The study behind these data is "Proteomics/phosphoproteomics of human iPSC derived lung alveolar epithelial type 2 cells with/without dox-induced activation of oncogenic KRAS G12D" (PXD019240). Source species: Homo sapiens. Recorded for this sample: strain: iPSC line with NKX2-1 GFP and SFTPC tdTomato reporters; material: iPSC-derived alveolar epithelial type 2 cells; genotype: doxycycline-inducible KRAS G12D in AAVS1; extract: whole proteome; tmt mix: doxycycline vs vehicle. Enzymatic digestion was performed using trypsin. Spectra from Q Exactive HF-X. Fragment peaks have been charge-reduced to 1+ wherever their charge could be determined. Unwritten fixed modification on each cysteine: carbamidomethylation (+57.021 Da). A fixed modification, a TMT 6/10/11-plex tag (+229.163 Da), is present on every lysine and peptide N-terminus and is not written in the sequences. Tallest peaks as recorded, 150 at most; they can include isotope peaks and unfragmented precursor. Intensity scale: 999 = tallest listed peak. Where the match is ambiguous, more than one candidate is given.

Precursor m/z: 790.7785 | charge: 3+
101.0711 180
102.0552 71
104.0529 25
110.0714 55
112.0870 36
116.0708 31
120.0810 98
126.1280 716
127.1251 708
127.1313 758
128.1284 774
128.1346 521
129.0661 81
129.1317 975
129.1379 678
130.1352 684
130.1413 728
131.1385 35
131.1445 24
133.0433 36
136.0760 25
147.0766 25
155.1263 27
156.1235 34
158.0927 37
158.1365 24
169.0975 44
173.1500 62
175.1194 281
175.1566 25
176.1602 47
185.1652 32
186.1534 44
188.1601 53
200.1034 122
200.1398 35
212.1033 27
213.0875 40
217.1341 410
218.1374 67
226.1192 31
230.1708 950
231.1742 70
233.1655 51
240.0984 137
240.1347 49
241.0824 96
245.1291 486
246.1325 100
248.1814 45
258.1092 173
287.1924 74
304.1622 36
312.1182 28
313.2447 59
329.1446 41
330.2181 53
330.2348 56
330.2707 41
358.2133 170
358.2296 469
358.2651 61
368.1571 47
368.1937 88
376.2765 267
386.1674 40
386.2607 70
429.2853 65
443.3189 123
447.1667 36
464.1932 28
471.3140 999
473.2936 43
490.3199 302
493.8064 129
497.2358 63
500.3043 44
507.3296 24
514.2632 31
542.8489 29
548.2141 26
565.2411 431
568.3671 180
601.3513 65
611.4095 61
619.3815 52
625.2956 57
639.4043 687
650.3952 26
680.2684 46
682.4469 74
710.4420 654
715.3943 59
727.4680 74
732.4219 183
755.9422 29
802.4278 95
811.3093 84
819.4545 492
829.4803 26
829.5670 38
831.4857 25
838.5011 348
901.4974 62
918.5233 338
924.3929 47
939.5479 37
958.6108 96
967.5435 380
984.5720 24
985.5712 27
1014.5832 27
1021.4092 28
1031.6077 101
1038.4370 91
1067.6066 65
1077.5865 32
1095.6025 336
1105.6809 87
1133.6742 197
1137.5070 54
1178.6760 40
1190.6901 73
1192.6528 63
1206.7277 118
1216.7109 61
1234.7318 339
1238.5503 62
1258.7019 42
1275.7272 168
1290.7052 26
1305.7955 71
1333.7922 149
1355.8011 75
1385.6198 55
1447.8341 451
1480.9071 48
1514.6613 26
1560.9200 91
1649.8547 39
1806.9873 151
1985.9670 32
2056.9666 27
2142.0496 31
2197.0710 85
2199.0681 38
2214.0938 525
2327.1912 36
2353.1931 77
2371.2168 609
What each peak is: 376.2765 -> y1 | 490.3199 -> y2 | 732.4219 -> y4 | 819.4545 -> y5 | 918.5233 -> y6 | 1031.6077 -> y7 | 1178.6760 -> y8 | 1275.7272 -> y9 | 358.2296 -> b1 | 471.3140 -> b2 | 568.3671 -> b3 | 639.4043 -> b4 | 710.4420 -> b5 | 838.5011 -> b6 | 967.5435 -> b7 | 1095.6025 -> b8 | 1192.6528 -> b9 | 358.2651 -> y1-H2O | 473.2936 -> y2-NH3 | 601.3513 -> y3-NH3 | 715.3943 -> y4-NH3 | 802.4278 -> y5-NH3 | 901.4974 -> y6-NH3 | 1014.5832 -> y7-NH3 | 1258.7019 -> y9-NH3 | 1077.5865 -> b8-H2O | 330.2348 -> a1 | 443.3189 -> a2 | 611.4095 -> a4 | 682.4469 -> a5 | 939.5479 -> a7 | 1067.6066 -> a8 | 169.0975 -> int PA | 200.1034 -> int AQ | 217.1341 -> int PF-CO | 226.1192 -> int QP | 240.0984 -> int QE-H2O | 240.1347 -> int PAA | 245.1291 -> int PF | 258.1092 -> int QE | 329.1446 -> int AQE | 358.2133 -> int PFI | 368.1571 -> int QEQ-H2O | 368.1937 -> int PAAQ | 386.1674 -> int QEQ | 497.2358 -> int PAAQE | 625.2956 -> int PAAQEQ | 101.0711 -> Imm-Q | 102.0552 -> Imm-E | 120.0810 -> Imm-F | 230.1708 -> intact tag | 126.1280 -> tag reporter | 127.1251 -> tag reporter | 127.1313 -> tag reporter | 128.1284 -> tag reporter | 128.1346 -> tag reporter | 129.1317 -> tag reporter | 129.1379 -> tag reporter | 130.1352 -> tag reporter | 130.1413 -> tag reporter | 131.1385 -> tag reporter | 131.1445 -> tag reporter | 218.1374 -> int PF-CO iso1 | 231.1742 -> intact tag iso1 | 246.1325 -> int PF iso1
Matches:
  QIPAAQEQPFIVSNQNK (prob. 0.99)
PTMs: only the fixed ones
Theoretical neutral mass: 2369.3109 Da
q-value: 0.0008
Source protein: Integrin alpha-2 (ITGA2, P17301)
Residues: 805-821
Species: Homo sapiens